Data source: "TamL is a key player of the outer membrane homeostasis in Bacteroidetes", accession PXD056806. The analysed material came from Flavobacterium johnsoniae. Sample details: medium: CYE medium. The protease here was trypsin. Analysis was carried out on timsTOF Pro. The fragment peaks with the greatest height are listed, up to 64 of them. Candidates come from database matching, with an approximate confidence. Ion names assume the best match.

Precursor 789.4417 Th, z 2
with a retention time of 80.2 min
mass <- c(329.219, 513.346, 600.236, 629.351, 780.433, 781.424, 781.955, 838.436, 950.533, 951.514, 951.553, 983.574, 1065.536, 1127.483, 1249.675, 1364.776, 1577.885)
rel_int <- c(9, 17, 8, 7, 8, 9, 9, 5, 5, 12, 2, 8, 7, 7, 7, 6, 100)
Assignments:
ion	m/z
b_3	329.219
b_5	513.346
precursor-H2O(2+)	780.433
y_8	950.533
b_9-H2O	951.553
y_9	1065.536
y_11	1249.675
precursor	1577.885
Top candidate: KSLALDLLDVFDTK
Confidence: 0.60
Competing matches: none in contention